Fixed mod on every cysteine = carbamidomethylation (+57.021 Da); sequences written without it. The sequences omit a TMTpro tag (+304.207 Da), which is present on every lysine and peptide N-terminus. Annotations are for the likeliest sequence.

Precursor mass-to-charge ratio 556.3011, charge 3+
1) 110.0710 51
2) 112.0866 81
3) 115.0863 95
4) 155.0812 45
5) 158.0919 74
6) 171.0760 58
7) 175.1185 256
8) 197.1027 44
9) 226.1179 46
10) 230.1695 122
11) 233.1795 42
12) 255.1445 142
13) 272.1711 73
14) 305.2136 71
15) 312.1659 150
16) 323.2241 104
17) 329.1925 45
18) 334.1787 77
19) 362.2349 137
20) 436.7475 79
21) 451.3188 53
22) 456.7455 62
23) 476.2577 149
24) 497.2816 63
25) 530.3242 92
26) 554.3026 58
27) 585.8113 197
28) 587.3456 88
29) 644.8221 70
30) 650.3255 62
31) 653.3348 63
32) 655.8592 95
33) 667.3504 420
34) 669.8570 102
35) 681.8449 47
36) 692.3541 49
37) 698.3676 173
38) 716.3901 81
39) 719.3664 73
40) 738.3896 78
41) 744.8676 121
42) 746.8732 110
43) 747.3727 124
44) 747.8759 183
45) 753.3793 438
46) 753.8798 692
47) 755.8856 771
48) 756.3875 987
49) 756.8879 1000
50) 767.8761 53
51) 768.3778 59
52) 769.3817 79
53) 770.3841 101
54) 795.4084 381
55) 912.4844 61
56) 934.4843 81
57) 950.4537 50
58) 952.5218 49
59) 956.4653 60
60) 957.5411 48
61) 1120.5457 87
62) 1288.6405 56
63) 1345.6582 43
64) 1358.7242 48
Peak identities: 667.35 (y7) | 795.41 (y9) | 175.12 (y1) | 585.81 (b10²⁺) | 698.37 (b13²⁺) | 312.17 (y3-NH3) | 476.26 (y10²⁺) | 255.14 (y2-NH3) | 362.23 (b1) | 669.86 (b12²⁺) | 530.32 (b3) | 587.35 (b4) | 1120.55 (y12-NH3) | 934.48 (y10-NH3) | 716.39 (b5) | 112.09 (imm. R-NH3) | 436.75 (b6²⁺) | 738.39 (y8) | 334.18 (y7²⁺) | 158.09 (y1-NH3) | 272.17 (y2) | 305.21 (cleaved tag) | 644.82 (y14-NH3²⁺) | 653.33 (y14²⁺) | 497.28 (y5) | 650.33 (y7-NH3) | 456.75 (b7-NH3²⁺) | 912.48 (b7-NH3) | 554.30 (y6) | 1288.64 (y14-NH3) | 226.12 (int(PAG)) | 329.19 (y3)
First choice: GPAGERGAP[Oxidation]GPAGPR (good, 90%)
Modifications: oxidation on P9 | Calculated monoisotopic mass: 1665.8872 Da | Mass error: -3.4 ppm | Bond coverage: 12 of 14 | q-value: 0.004 | Protein match: Collagen alpha-1(III) chain (COL3A1, P02461) | Location: 504-518 | Taxon: Homo sapiens | Neutral mass: 1665.881 Da | Stretches of unproven order: P2-A3, P11-A12

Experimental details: The material is from Homo sapiens. Proteins were cut into peptides with trypsin. Measured on Orbitrap Exploris 480 (HCD).